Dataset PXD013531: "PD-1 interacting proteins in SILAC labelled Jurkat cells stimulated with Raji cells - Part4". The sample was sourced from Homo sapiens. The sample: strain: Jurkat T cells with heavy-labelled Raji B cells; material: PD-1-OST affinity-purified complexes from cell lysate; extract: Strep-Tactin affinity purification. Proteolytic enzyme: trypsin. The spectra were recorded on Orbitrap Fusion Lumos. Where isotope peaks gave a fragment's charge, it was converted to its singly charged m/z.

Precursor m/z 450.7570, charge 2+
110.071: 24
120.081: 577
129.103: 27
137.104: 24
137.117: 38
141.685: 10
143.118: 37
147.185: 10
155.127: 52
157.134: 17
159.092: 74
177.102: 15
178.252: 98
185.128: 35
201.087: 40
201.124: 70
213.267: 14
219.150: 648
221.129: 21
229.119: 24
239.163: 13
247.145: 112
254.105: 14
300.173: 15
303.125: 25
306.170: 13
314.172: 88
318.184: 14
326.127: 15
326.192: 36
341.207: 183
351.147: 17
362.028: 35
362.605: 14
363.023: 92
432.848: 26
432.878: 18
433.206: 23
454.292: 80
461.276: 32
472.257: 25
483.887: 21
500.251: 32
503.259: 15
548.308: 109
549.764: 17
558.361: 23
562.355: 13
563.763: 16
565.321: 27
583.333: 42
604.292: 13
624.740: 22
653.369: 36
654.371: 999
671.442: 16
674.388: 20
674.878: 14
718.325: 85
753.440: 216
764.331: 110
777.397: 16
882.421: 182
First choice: FVAELWK[+8.0142]
Confidence in the match: 99%
Molecular formula: C39[13C]6H65N7[15N]2O10
Error: -0.2 ppm
Matched intensity: 68%
Bonds covered: 6 of 6
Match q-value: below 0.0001
Source protein: Myosin-10 (MYH10, P35580)
Species: Homo sapiens
Ion assignments: imm(F) at 120.081; y1-H2O at 137.117; y1 at 155.127; imm(W) at 159.092; internal-AE at 201.087; a2 at 219.150; b2 at 247.145; b3-H2O at 300.173; internal-AEL at 314.172; b3 at 318.184; y2 at 341.207; y3 at 454.292; internal-AELW at 500.251; y4-H2O at 565.321; y4 at 583.333; y5 at 654.371; y6 at 753.440